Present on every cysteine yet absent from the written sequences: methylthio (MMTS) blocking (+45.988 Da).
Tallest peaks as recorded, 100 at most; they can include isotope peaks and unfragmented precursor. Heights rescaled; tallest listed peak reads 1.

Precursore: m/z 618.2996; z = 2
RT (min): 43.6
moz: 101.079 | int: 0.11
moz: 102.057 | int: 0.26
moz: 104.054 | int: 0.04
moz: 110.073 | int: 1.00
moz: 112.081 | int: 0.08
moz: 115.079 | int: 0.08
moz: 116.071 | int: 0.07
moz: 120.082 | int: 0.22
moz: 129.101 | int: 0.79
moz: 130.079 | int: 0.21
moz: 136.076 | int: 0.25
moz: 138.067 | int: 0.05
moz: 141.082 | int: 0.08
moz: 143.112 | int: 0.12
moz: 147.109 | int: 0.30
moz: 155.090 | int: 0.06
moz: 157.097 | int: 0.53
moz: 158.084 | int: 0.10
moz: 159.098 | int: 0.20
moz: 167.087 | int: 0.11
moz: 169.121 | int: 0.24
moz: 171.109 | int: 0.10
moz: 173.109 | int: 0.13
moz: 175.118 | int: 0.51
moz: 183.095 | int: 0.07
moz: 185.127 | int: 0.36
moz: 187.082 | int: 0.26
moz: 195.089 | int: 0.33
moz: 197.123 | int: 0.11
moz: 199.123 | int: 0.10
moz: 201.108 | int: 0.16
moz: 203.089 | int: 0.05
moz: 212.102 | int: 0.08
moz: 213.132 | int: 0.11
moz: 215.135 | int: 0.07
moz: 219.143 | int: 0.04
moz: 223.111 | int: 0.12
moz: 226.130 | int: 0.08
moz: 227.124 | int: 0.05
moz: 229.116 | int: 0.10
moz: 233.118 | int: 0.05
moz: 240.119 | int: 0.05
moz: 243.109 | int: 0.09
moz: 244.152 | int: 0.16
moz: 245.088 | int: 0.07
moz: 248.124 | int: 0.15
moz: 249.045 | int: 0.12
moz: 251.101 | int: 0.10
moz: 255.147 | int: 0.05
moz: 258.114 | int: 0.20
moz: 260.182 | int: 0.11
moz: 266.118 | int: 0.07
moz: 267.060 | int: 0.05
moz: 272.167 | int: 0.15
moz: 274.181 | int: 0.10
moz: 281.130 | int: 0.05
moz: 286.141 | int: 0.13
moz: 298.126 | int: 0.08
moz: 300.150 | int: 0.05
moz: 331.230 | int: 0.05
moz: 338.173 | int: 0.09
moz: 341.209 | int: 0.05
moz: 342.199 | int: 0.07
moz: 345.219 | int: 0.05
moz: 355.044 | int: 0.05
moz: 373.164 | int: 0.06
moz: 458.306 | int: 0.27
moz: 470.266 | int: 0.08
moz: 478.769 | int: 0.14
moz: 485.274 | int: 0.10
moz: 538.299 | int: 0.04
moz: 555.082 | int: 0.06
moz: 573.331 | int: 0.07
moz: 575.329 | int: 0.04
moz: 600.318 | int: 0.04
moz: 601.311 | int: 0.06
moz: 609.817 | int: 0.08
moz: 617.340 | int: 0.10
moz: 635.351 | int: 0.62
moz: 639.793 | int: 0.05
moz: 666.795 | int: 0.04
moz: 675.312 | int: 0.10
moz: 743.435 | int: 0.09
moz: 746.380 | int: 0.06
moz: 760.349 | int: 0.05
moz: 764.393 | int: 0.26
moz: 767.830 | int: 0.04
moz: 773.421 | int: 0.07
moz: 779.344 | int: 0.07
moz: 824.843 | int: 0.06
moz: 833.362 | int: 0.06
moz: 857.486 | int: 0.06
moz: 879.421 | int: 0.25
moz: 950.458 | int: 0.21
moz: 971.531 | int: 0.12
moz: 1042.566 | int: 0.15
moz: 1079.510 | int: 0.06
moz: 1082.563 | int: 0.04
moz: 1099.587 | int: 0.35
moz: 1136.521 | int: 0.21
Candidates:
1. VGEADEPSIYR [0.99]
Modified residues: none | Chemical formula: C53H82N14O20 | Calculated monoisotopic mass: 1234.5830 Da | Precursor error: +1.3 ppm | Explained intensity: 28% | Taxon: Solanum tuberosum | Precursor neutral mass: 1234.585 Da | Order taken from the database: S8-Y10
Fragment matches: 175.118 [y1], 538.299 [y4], 635.351 [y5], 764.393 [y6], 879.421 [y7], 950.458 [y8], 1079.510 [y9], 1136.521 [y10], 157.097 [b2], 286.141 [b3], 746.380 [y6-18], 129.101 [a2], 136.076 [imm Y]
Likely co-fragmented peptide: HGANNGLDIAVR, charge 2, m/z 618.83; its peaks: 195.089 [b2], 458.306 [y4], 573.331 [y5], 779.344 [b8], 857.486 [y8], 971.531 [y9], 1042.566 [y10], 1099.587 [y11]

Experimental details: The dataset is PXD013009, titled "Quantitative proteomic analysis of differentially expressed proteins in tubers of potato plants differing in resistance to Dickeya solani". Species: Solanum tuberosum. Proteins were cut into peptides with trypsin. Mass spectrometer: Q Exactive.